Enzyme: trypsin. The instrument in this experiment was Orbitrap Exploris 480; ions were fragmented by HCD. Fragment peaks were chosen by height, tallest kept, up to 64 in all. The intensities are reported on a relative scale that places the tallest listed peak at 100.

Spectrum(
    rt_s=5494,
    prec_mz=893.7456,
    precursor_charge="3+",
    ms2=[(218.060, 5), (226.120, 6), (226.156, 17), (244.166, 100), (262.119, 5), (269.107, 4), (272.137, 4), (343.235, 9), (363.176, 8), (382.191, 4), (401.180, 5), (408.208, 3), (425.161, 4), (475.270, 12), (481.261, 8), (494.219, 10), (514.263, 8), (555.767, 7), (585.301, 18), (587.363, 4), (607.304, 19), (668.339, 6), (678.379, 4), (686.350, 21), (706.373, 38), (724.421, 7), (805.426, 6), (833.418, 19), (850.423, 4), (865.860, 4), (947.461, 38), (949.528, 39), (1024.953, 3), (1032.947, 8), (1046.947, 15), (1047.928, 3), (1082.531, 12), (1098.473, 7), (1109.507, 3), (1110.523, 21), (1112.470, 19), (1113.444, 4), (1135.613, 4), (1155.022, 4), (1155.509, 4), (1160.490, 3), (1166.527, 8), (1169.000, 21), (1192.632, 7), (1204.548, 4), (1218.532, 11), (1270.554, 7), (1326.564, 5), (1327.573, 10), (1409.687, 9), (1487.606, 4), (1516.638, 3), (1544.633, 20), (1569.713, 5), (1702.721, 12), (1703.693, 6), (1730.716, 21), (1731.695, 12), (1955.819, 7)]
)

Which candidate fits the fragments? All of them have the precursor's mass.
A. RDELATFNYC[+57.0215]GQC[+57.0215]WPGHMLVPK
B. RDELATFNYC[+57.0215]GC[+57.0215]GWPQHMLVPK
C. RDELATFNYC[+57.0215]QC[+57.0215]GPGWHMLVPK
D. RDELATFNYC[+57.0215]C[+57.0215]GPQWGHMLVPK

B: RDELATFNYC[+57.0215]GC[+57.0215]GWPQHMLVPK. Match counts for b and y ions: 23 for A, 31 for B, 22 for C and 24 for D.

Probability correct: 0.99
Fragment annotation:
- y2, 244.166
- y3, 343.235
- y5, 587.363
- y6, 724.421
- y8, 949.528
- y8^2+, 475.270
- y9, 1135.613
- y10, 1192.632
- y12, 1409.687
- y13, 1569.713
- y20^2+, 1204.548
- b2, 272.137
- b3, 401.180
- b4, 514.263
- b5, 585.301
- b6, 686.350
- b7, 833.418
- b8, 947.461
- b9, 1110.523
- b9^2+, 555.767
- b10, 1270.554
- b11, 1327.573
- b12, 1487.606
- b13, 1544.633
- b14, 1730.716
- b14^2+, 865.860
- b16, 1955.819
- b17^2+, 1046.947
- b18^2+, 1112.470
- b19^2+, 1169.000
- b20^2+, 1218.532
- y2-H2O, 226.156
- b6-H2O, 668.339
- b7-H2O^2+, 408.208
- b19-NH3^2+, 1160.490
- a7, 805.426
- a9, 1082.531
- a13, 1516.638
- a14, 1702.721
- internal-C[+57.0215]G, 218.060
- internal-PQ, 226.120
- internal-FN, 262.119
- internal-HM, 269.107
- internal-PQH, 363.176
- internal-HML, 382.191
- internal-HMLV, 481.261
- internal-PQHM, 494.219
- internal-PQHML, 607.304
- internal-PQHMLV, 706.373